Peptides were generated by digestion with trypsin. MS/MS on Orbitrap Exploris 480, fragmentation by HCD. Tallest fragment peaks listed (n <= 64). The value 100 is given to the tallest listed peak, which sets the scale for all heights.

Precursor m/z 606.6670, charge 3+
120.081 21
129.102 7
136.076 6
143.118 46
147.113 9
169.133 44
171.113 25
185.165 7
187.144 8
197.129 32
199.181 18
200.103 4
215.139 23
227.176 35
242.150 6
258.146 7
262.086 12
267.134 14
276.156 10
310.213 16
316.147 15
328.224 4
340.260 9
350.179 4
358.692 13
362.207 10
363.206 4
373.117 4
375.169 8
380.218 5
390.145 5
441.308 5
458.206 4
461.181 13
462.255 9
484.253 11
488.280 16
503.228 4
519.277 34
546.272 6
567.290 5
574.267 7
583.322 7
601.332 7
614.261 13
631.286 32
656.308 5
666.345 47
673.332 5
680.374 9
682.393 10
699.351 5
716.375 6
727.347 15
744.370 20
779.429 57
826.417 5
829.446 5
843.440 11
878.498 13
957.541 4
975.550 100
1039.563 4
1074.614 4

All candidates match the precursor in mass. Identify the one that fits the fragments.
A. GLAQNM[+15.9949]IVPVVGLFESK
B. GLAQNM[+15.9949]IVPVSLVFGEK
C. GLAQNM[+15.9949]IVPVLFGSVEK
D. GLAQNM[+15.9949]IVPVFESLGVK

Choice C, GLAQNM[+15.9949]IVPVLFGSVEK. The b and y ions that match come to 14 for A, 14 for B, 17 for C and 13 for D.

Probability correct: 99%
Annotated peaks:
- imm F, 120.081
- y1-18, 129.102
- a2, 143.118
- y1, 147.113
- internal VP-28, 169.133
- b2, 171.113
- internal VP, 197.129
- internal AQ, 200.103
- b3, 242.150
- y2-18, 258.146
- internal NM[+15.9949], 262.086
- y2, 276.156
- internal IVP, 310.213
- internal NM[+15.9949]I, 375.169
- internal QNM[+15.9949], 390.145
- internal AQNM[+15.9949], 461.181
- y4, 462.255
- b5, 484.253
- y9^2+, 488.280
- internal QNM[+15.9949]I, 503.228
- y5, 519.277
- b6-64, 567.290
- internal PVLFGS, 601.332
- b6-17, 614.261
- b6, 631.286
- y6, 666.345
- b7-64, 680.374
- y13-17^2+, 716.375
- b7-17, 727.347
- b7, 744.370
- y7, 779.429
- b8-17, 826.417
- b8, 843.440
- y8, 878.498
- y9-18, 957.541
- y9, 975.550
- b10, 1039.563
- y10, 1074.614